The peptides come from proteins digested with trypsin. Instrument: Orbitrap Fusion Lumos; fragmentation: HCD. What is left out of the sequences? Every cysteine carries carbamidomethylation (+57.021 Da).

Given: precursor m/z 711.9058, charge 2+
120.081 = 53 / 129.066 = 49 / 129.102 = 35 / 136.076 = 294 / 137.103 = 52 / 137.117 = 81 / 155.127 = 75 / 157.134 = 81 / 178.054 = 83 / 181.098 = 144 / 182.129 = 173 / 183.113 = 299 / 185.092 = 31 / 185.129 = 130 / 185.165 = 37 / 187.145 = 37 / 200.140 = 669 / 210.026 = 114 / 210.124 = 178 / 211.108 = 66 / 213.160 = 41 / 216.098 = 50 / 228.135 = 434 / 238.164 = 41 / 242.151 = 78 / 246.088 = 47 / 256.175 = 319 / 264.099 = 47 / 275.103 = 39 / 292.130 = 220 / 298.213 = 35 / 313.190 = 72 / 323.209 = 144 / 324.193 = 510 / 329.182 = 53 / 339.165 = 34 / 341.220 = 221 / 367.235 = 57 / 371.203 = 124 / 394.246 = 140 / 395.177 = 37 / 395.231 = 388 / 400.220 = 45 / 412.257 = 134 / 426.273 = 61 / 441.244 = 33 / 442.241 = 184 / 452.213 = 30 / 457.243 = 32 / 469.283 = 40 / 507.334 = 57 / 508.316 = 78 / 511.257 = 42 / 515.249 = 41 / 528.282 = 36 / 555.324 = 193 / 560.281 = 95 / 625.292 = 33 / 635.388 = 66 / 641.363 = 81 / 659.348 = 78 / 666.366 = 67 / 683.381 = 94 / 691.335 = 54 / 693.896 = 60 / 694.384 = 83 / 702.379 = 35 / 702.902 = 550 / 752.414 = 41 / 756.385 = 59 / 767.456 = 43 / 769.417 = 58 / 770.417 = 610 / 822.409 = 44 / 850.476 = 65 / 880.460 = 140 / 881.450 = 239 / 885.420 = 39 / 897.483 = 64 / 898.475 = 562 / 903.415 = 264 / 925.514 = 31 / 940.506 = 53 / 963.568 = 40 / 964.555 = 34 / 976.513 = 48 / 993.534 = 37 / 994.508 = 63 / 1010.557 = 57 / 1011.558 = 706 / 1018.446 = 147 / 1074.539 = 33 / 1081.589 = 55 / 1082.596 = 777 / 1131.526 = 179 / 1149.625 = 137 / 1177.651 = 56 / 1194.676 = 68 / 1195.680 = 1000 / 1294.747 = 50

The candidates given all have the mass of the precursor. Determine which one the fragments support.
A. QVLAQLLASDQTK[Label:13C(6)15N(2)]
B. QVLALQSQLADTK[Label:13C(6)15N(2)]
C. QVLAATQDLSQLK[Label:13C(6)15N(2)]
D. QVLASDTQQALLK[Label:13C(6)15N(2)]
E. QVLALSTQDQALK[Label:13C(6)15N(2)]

B

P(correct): 0.99
Marked peaks: y1 = 155.127; y2 = 256.175; y3 = 371.203; y4 = 442.241; y5 = 555.324; y6 = 683.381; y7 = 770.417; y8 = 898.475; y9 = 1011.558; y10 = 1082.596; y11 = 1195.680; y12 = 1294.747; b2 = 228.135; b3 = 341.220; b4 = 412.257; y1-H2O = 137.117; y2-H2O = 238.164; y8-H2O = 880.460; y8-NH3 = 881.450; b2-H2O = 210.124; b2-NH3 = 211.108; b3-H2O = 323.209; b3-NH3 = 324.193; b4-H2O = 394.246; b4-NH3 = 395.231; b5-H2O = 507.334; b5-NH3 = 508.316; b6-H2O = 635.388; b8-H2O = 850.476; b9-H2O = 963.568; b9-NH3 = 964.555; b11-H2O = 1149.625; a2 = 200.140; parent-H2O²⁺ = 702.902; internal-LA-CO = 157.134; internal-LA = 185.129; internal-VL-CO = 185.165; internal-VL = 213.160; internal-QS = 216.098; internal-LQ = 242.151; internal-LAL = 298.213; internal-ALQ = 313.190; internal-LQS = 329.182; internal-ALQS = 400.220; internal-LALQ = 426.273; internal-LQSQ = 457.243